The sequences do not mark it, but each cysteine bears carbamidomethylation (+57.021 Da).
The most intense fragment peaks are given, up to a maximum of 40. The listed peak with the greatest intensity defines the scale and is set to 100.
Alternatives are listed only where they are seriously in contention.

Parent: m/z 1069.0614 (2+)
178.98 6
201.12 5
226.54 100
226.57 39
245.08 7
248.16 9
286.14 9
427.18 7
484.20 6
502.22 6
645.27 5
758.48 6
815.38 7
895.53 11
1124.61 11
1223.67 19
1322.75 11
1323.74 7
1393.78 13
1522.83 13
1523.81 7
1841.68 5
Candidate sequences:
  AVDESIEAVVNDHGLLQVTK | firm
Mods: none
Formula: C92H153N25O33
Calculated monoisotopic mass: 2136.1063 Da
Precursor mass error: +0.9 ppm
Explained intensity: 39%
Neutral mass: 2136.108 Da
Ions assigned: y(2) = 248.16, b(3) = 286.14, b(5)-H2O = 484.20, b(5) = 502.22, y(7) = 758.48, b(8) = 815.38, y(8) = 895.53, y(10) = 1124.61, y(11) = 1223.67, y(12) = 1322.75, y(13) = 1393.78, y(14) = 1522.83

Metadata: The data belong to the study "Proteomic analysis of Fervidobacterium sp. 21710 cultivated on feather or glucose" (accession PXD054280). Recorded for this sample: organism: Fervidobacterium sp; strain: DSM 21710; genome: CP126500. Proteins were proteolysed with trypsin. The instrument in this experiment was Orbitrap Exploris 480.